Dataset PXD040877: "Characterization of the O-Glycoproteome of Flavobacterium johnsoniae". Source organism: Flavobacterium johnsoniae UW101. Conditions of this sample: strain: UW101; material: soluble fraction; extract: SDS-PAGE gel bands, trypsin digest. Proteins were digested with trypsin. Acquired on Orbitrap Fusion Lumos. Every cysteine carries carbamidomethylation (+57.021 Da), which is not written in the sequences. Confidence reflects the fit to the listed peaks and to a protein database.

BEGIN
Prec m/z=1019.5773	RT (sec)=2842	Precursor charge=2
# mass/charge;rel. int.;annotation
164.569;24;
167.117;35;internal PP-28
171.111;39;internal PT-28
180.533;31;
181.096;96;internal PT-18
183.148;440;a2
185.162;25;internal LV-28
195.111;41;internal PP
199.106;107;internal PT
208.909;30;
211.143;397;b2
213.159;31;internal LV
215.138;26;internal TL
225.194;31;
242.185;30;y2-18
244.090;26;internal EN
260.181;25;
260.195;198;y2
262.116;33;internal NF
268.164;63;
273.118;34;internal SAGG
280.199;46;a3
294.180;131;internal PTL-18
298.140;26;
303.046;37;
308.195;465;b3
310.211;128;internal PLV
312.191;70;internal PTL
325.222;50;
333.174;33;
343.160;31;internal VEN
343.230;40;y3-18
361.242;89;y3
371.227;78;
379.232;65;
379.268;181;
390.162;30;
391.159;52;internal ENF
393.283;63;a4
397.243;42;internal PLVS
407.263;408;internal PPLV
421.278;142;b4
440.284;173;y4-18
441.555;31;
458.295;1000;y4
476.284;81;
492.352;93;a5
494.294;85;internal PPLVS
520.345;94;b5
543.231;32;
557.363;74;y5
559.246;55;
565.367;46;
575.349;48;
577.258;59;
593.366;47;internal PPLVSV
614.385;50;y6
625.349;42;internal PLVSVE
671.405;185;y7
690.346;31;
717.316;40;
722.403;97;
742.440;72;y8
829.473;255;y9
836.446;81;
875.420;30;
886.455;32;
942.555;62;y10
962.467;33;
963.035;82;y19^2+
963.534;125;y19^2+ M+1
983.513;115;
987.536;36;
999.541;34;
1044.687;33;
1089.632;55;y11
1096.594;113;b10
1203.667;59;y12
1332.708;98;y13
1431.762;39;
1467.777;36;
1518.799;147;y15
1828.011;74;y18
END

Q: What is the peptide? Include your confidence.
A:
1. LPPLVSVENFISAGGVPTLK	secure